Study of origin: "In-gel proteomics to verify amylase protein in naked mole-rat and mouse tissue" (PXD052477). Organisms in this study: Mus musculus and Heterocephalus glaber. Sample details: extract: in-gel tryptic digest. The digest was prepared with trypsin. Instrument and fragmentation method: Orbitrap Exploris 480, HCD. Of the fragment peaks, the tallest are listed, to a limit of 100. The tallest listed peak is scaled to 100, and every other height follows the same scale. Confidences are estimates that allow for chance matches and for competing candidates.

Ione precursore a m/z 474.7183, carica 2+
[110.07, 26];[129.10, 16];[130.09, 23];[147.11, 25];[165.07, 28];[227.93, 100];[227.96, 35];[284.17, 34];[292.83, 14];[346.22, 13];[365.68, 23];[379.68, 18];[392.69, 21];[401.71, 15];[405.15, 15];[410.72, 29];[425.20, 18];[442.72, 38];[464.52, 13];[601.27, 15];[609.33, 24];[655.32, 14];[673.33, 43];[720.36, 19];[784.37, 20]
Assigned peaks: 147.11 -> y1 +K | 284.17 -> y2 +H | 673.33 -> y5 +EM(ox)L | 405.15 -> b3 +M(ox)QE | 129.10 -> y1-H2O | 130.09 -> y1-NH3 | 609.33 -> y5-CH4SO | 655.32 -> y5-H2O | 784.37 -> y6-NH3 | 392.69 -> y6-NH3++ | 601.27 -> b5-CH4SO | 442.72 -> parent-CH4SO++ | 110.07 -> imm(H)
Candidate sequences:
- M(ox)QEM(ox)LHK: 99%
Modifications: oxidation on M1 and oxidation on M4 | Formula: C38H65N11O13S2 | Calculated monoisotopic mass: 947.4205 Da | Explained intensity: 49% | Cleavages seen: 4 of 6 | Residues whose order the peaks leave open: M1-Q2, M4-L5